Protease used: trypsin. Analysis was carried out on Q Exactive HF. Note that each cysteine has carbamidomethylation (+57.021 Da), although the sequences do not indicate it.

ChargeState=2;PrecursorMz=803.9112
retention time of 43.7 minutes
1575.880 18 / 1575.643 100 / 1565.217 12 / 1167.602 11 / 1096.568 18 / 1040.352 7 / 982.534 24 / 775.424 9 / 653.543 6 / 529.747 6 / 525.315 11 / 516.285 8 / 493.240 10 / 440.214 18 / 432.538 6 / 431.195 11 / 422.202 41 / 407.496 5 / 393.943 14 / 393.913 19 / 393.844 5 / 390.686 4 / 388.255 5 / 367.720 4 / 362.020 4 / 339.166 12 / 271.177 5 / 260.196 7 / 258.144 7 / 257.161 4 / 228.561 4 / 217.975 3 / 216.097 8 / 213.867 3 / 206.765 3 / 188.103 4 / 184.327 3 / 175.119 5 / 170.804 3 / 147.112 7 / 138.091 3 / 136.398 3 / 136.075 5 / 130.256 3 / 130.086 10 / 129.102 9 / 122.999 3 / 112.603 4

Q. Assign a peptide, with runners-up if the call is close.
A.
* [Gln->pyro-Glu]-QLNTANSQIEHLQK (very strong, 99%)

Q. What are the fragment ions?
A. 129.102 -> y1-H2O, 130.086 -> y1-NH3, 147.112 -> y1, 257.161 -> y2-H2O, 258.144 -> y2-NH3, 339.166 -> b3, 388.255 -> y3, 422.202 -> b4-H2O, 440.214 -> b4, 493.240 -> b5-H2O, 525.315 -> y4, 982.534 -> y8, 1096.568 -> y9, 1167.602 -> y10

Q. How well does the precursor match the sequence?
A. Against the calculated m/z of 803.9128, the error is -2.0 ppm.

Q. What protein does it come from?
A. FHA domain-containing protein (A0A5K4F6Q6), residues 712 to 725.